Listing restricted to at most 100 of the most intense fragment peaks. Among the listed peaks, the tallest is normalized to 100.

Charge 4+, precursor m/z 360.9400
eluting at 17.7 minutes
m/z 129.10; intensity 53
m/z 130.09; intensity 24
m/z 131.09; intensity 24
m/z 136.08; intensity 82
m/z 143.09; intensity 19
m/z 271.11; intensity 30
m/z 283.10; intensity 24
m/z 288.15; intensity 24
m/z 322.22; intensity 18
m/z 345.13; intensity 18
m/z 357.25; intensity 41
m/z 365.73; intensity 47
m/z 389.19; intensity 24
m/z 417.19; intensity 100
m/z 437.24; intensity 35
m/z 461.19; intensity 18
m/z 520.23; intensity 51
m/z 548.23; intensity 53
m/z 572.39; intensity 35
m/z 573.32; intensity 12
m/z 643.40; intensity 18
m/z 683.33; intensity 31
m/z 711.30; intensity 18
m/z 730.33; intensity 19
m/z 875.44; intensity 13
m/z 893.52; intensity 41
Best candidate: MREMYSASKPLK [high]
Modified residues: none
Theoretical neutral mass: 1439.7265 Da
Error: +3.0 ppm
Intensity explained: 60%
Order not fixed by the main ion series: S6-K9, P10-K12
Peaks accounted for: y3 at 357.25 | y7++ at 365.73 | y8 at 893.52 | y11+++ at 437.24 | b2 at 288.15 | b3 at 417.19 | b4 at 548.23 | b5 at 711.30 | y1-H2O at 129.10 | y1-NH3 at 130.09 | imm. Y at 136.08

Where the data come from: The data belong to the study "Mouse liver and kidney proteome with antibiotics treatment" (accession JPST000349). The sample originates from Mus musculus. Sample details: material: liver. Digestion of the proteins employed trypsin. Spectrometer: TripleTOF 5600.